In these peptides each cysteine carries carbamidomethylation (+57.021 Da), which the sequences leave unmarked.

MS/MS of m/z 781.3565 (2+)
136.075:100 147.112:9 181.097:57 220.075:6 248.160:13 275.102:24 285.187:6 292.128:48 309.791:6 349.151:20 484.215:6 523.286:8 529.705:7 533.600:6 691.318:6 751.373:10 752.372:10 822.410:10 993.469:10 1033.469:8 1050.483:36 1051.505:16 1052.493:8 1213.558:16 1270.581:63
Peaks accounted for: y1 (147.112), y2 (248.160), y4 (523.286), y6 (751.373), y7 (822.410), y9 (993.469), y10 (1050.483), y11 (1213.558), y12 (1270.581), b2 (292.128), b3 (349.151), y10-NH3 (1033.469), y13-NH3 2+ (691.318), b2-NH3 (275.102), imm. Y (136.075)
What it could be:
1. YQGYGGNANNFQTK | 99%
Elemental formula: C68H96N20O23 | Theoretical neutral mass: 1560.6957 Da | Mass error: +1.7 ppm | Backbone bonds with an ion: 9 of 13 | Precursor neutral mass: 1560.698 Da | Order not shown by the fragments: Y1-Q2, G6-N7, F11-Q12

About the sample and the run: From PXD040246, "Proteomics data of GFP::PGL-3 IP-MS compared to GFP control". Material from Caenorhabditis elegans was analysed. Conditions of this sample: material: embryos; treatment: heat stress (26 °C); extract: GFP-Trap immunoprecipitation. Cleaved with trypsin. Tandem mass spectra were obtained on Orbitrap Exploris 480 by means of HCD fragmentation.